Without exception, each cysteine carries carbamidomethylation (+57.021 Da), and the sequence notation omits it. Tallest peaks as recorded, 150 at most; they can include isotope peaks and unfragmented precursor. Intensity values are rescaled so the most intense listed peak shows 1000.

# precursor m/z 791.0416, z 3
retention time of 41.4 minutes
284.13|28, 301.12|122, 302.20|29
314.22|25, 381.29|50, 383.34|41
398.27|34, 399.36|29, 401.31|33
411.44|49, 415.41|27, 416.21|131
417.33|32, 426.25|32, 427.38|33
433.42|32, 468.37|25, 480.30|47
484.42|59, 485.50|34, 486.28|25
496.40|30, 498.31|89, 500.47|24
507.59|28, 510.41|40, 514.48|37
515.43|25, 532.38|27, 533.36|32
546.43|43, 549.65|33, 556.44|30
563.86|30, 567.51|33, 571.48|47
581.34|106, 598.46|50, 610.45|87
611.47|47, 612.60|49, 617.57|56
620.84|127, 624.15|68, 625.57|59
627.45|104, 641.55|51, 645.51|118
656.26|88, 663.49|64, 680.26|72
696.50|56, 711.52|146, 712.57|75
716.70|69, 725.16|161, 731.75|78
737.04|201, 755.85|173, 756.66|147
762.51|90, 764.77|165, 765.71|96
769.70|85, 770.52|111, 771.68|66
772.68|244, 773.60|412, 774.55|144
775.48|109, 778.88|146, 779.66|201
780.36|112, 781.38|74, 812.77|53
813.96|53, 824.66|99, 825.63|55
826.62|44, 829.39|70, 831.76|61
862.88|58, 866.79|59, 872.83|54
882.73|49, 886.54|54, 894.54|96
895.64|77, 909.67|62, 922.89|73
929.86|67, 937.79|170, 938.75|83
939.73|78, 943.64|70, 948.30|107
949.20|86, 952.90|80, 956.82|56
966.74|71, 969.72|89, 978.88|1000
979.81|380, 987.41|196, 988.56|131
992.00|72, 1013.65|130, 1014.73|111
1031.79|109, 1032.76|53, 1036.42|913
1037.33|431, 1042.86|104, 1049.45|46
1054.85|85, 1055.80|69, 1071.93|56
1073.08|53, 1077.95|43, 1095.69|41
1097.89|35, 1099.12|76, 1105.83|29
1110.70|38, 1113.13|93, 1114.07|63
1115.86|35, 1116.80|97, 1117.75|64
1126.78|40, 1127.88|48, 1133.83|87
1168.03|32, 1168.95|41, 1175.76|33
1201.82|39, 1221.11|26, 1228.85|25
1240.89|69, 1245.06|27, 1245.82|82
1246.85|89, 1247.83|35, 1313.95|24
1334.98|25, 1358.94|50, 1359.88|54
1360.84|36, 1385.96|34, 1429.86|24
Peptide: YHDPAMNLAIEEYLTYHYK
How sure: very strong, 99%
Modifications: none
Monoisotopic mass: 2370.0991 Da
Error: +1.6 ppm
Protein: lipoate--protein ligase (TS59_0298, A0AAE2EIA9)
Residues: 9-27
Stretches of unproven order: Y1-H2, P4-A5, M6-N7, Y16-H17
Peak identities: 610.45 (y(4)), 711.52 (y(5) +T), 824.66 (y(6) +L), 987.41 (y(7) +Y), 1116.80 (y(8) +E), 1245.82 (y(9) +E), 1429.86 (y(11) +AI), 894.54 (y(14)++ +MNL), 978.88 (y(16)++ +PA), 1036.42 (y(17)++ +D), 301.12 (b(2) +YH), 416.21 (b(3) +D), 829.39 (b(7)), 1013.65 (b(9) +LA), 1031.79 (b(17)++), 1113.13 (b(18)++ +Y), 498.31 (b(9)-H2O++), 417.33 (b(3) M+1), 712.57 (y(5) M+1), 825.63 (y(6) M+1), 988.56 (y(7) M+1), 1117.75 (y(8) M+1)

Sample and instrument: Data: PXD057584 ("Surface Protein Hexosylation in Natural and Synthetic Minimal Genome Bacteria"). The study covers Mycoplasmoides genitalium G37 and Mycoplasma mycoides subsp. capri str. GM12. Experimental condition: strain: JCVI-Syn3A; material: membrane-enriched cell fraction; genotype: synthetic minimal genome; medium: SP4 medium with 3 mg/mL maltose; time: stationary phase; extract: trypsin/Lys-C digest, C18 cleanup. Enzymatic digestion was performed using trypsin. Instrument used: LTQ Orbitrap Velos Pro. The fragment scans are low resolution (about ±0.5 m/z).